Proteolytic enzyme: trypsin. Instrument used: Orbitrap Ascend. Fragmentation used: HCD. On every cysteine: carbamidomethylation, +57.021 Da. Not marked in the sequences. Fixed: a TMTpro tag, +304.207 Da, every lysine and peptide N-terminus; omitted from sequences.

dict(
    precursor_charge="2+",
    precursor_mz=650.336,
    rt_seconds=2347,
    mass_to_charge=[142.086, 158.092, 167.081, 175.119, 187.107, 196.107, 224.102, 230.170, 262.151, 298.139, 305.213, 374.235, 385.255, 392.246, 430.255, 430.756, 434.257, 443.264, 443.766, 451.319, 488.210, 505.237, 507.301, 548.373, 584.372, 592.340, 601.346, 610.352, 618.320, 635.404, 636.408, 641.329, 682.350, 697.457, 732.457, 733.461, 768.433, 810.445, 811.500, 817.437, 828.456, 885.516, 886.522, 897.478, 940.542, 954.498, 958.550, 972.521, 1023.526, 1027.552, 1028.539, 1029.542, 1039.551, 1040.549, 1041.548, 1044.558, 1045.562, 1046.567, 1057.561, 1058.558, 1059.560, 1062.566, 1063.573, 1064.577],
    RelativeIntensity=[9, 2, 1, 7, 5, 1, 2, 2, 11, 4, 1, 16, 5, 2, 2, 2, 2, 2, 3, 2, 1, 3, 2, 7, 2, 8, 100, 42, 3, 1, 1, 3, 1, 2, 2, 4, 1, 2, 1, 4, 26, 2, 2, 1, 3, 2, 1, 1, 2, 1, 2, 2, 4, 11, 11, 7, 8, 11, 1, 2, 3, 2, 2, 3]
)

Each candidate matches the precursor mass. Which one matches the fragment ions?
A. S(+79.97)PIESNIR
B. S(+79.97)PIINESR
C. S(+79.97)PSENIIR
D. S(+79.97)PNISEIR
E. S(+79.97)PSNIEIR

Answer: B, S(+79.97)PIINESR.

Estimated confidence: 0.99
Peak assignments: y1-NH3 at 158.092; y1 at 175.119; y2 at 262.151; cleaved tag at 305.213; y4-NH3 at 488.210; y4 at 505.237; b3-H3PO4 at 584.372; precursor-H3PO4++ at 601.346; y5 at 618.320; precursor-H2O++ at 641.329; b3 at 682.350; b4-H3PO4 at 697.457; y7-H2O at 810.445; b5-H3PO4 at 811.500; y7 at 828.456; b6-H3PO4 at 940.542